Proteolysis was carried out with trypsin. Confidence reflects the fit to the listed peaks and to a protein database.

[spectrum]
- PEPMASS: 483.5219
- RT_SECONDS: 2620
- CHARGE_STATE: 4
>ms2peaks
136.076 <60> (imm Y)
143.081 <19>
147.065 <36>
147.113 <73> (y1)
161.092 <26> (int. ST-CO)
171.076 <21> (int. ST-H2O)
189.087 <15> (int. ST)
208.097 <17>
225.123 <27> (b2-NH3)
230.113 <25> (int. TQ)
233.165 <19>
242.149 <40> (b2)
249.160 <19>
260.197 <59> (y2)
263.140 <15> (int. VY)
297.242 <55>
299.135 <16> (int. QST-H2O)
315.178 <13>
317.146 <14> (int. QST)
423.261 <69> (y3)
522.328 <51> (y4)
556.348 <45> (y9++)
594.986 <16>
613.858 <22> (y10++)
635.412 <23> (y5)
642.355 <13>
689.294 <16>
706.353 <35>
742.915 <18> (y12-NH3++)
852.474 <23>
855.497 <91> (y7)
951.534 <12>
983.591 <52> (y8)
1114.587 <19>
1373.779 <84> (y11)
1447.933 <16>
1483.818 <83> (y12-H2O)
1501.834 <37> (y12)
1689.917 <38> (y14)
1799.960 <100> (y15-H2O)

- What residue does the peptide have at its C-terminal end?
  K, that is, lysine.

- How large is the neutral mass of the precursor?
  Take the m/z, subtract 1.00728, multiply what remains by 4, and you get 1930.058 Da.

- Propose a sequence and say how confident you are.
  LQSTQFDKKGYLVYLK [very high]

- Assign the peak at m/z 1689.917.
  The ion y14 accounts for m/z 1689.917: the last 14 residues (STQFDKKGYLVYLK), charge 1+.